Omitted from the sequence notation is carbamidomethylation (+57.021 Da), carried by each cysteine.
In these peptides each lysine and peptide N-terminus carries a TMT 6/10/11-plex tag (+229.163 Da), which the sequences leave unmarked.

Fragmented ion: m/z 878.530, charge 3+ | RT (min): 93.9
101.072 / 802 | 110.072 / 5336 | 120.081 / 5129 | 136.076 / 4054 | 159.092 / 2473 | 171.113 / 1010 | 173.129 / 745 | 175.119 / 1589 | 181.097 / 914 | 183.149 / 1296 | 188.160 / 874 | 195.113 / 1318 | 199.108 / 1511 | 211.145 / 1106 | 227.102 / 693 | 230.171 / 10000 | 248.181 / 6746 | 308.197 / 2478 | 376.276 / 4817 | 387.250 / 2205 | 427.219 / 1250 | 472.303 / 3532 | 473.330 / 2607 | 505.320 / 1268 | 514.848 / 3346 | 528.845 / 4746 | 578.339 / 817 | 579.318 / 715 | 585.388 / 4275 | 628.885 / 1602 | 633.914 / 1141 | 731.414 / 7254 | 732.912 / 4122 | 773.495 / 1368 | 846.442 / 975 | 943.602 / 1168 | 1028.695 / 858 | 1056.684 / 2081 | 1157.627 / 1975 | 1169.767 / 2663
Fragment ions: {"376.276": "y1", "505.320": "y2", "731.414": "y4", "846.442": "y5", "1157.627": "y8", "579.318": "y8^2+", "732.912": "y11^2+", "773.495": "b3", "387.250": "b3^2+", "943.602": "b5", "472.303": "b5^2+", "1056.684": "b6", "528.845": "b6^2+", "1169.767": "b7", "585.388": "b7^2+", "633.914": "b8^2+", "1028.695": "a6", "171.113": "internal IG", "181.097": "internal PT-H2O", "183.149": "internal LP-CO", "195.113": "internal PP", "199.108": "internal PT", "211.145": "internal LP", "227.102": "internal PE", "308.197": "internal LPP", "427.219": "internal PTLD", "230.171": "tag ion"}
Match: KADIGLLPPLPTLDPEEK
Match probability: 0.99
Modified residues: only the fixed ones; Elemental formula: C113[13C]12H208N23[15N]3O34; Calculated monoisotopic mass: 2632.5660 Da; Intensity explained: 65%; Protein's organism: Bos taurus; Measured neutral mass: 2632.568 Da; Stretches of unproven order: K1-D3, I4-G5, P9-L10, P11-L13, P15-E16

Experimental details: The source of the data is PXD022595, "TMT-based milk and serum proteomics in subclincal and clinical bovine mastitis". Biological source: Bos taurus. Experimental condition: material: serum. The protein sample was treated with trypsin for digestion. The instrument used was Q Exactive.